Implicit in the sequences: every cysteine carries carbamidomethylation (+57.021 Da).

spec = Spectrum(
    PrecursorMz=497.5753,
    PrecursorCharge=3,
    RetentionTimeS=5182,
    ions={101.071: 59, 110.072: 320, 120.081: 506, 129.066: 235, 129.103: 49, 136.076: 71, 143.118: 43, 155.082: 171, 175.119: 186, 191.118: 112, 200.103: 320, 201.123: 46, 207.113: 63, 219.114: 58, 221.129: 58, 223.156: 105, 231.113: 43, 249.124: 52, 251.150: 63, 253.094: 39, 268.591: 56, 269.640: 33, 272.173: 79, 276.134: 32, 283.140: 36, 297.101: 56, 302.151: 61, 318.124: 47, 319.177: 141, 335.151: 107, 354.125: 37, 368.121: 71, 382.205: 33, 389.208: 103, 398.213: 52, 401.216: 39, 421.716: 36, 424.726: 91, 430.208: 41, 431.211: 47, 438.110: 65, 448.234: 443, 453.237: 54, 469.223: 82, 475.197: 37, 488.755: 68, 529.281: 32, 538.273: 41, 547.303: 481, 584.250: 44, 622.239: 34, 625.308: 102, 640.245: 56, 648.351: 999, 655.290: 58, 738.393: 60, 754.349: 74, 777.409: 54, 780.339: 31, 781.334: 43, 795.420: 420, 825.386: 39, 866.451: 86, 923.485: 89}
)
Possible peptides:
* HDWNSLLSHEPR, high
Calculated mass: 1489.7062 Da
Error: -1.4 ppm
Matched intensity: 14%
Residues whose order the peaks leave open: H1-D2, W3-S5
Peaks accounted for:
  110.07 imm. H
  175.12 y1
  253.09 b2
  269.64 y4^2
  272.17 y2
  401.22 y3
  538.27 y4
  622.24 b5-18
  625.31 y5
  640.25 b5
  738.39 y6
Probable second peptide in the scan: AGAFTVICR (2+), giving b2 129.07, b3 200.10, y2 335.15, y3 448.23, y4 547.30, y5 648.35, y6 795.42, y8 923.49

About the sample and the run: The sample: organism: Gallus gallus; fraction: high-pH fraction 7. Peptides were produced with trypsin as the protease. Instrument: Q Exactive; fragmentation: HCD.